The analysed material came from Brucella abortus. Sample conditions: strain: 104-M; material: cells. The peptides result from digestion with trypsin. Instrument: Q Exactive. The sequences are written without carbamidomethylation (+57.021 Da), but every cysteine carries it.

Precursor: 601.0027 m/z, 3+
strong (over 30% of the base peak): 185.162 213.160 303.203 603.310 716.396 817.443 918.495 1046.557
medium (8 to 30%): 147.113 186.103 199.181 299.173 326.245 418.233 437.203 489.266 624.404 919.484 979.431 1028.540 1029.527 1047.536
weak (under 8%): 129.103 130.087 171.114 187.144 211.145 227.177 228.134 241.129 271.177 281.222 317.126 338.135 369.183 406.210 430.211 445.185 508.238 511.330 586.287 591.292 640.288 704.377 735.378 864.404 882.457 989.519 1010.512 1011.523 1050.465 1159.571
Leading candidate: LVILGGAMGATTLNADGVK - 0.99
Modifications: none
Chemical formula: C78H137N21O25S
Error: +2.6 ppm
Intensity explained: 77%
Cleavages seen: 13 of 18
Species: Brucella abortus
Peaks accounted for:
ion	m/z
y1-H2O	129.10
y1-NH3	130.09
y1	147.11
LG internal	171.11
a2	185.16
IL-CO internal	199.18
b2	213.16
IL internal	227.18
LN internal	228.13
LNA internal	299.17
y3	303.20
GGAM internal	317.13
b3	326.25
y4	418.23
y5	489.27
y6-NH3	586.29
y6	603.31
b7	624.40
y7	716.40
y8	817.44
y9	918.50
y10	989.52
y11-H2O	1028.54
y11-NH3	1029.53
y11	1046.56
y12-H2O	1159.57